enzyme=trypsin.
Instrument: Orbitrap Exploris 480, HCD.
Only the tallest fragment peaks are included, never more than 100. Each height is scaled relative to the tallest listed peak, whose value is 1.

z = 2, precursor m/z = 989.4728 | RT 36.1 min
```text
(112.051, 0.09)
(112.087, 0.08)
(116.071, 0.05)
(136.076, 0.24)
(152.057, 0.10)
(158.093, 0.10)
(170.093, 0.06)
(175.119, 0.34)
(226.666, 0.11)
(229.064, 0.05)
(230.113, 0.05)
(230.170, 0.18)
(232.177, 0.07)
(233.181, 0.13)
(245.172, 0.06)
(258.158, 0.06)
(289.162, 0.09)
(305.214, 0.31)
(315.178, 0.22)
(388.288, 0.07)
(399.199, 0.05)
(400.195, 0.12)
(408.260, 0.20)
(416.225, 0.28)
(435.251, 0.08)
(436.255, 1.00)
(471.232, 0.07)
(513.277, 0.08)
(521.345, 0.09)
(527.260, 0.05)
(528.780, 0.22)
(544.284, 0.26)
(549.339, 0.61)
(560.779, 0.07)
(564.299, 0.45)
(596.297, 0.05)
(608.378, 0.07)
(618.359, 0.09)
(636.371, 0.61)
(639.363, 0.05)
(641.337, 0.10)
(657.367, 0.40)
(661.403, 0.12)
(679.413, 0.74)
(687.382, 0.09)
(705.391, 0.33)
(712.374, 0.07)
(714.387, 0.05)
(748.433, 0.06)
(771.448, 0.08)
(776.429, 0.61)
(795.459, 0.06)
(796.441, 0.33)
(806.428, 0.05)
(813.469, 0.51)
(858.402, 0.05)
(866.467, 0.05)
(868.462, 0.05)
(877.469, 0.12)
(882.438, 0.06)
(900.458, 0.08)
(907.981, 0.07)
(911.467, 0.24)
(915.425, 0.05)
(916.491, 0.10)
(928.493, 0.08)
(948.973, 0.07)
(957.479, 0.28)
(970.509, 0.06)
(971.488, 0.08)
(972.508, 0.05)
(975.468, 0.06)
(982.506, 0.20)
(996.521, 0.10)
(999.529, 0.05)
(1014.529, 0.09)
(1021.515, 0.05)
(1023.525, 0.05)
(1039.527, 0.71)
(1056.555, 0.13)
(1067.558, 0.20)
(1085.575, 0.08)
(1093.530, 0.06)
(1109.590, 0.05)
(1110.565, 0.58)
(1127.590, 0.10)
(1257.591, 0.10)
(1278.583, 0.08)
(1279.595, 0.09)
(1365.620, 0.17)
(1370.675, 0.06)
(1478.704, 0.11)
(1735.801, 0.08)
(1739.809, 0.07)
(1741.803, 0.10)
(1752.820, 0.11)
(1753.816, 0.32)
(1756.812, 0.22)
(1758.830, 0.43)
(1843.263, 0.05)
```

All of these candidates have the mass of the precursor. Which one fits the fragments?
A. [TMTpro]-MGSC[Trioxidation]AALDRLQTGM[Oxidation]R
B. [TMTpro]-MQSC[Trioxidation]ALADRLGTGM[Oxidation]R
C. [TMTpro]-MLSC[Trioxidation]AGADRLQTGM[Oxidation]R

C = [TMTpro]-MLSC[Trioxidation]AGADRLQTGM[Oxidation]R.

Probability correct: 90%
Fragment assignments: immonium R-NH3 = 112.087; y1-NH3 = 158.093; y1 = 175.119; y2-CH4SO = 258.158; intact tag = 305.214; y3-CH4SO = 315.178; GADR internal = 400.195; a1 = 408.260; y4-CH4SO = 416.225; b1 = 436.255; DRLQ internal = 513.277; a2 = 521.345; y10-CH4SO++ = 528.780; y5-CH4SO = 544.284; b2 = 549.339; y10++ = 560.779; y11-CH4SO++ = 564.299; y11++ = 596.297; a3 = 608.378; b3-H2O = 618.359; b3 = 636.371; y6-CH4SO = 657.367; y7-CH4SO = 813.469; b5 = 858.402; y7 = 877.469; b6 = 915.425; y8-CH4SO = 928.493; parent-CH4SO++ = 957.479; y8-NH3 = 975.468; y9-CH4SO = 999.529; y10-CH4SO = 1056.555; y11-CH4SO = 1127.590; b9 = 1257.591; y12-CH4SO = 1278.583; y12-CH4SO M+1 = 1279.595; y13-CH4SO = 1365.620; b10 = 1370.675; y14-CH4SO = 1478.704